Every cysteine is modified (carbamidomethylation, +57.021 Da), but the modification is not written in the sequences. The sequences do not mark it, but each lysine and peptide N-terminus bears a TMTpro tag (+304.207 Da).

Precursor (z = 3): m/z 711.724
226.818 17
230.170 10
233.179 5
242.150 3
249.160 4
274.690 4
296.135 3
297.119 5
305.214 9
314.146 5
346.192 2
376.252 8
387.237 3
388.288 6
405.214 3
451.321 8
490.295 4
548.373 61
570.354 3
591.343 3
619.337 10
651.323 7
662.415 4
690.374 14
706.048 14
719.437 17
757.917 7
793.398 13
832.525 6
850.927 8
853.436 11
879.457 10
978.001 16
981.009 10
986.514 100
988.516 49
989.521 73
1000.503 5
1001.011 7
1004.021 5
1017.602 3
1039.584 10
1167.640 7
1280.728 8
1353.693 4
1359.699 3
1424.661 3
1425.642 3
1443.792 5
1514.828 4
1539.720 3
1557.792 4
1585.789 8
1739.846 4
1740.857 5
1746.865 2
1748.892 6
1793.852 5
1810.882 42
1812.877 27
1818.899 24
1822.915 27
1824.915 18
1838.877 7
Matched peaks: -
Likeliest peptide: unassigned
Precursor neutral mass: 2132.150 Da

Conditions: The protease used was trypsin. The data come from Orbitrap Fusion Lumos.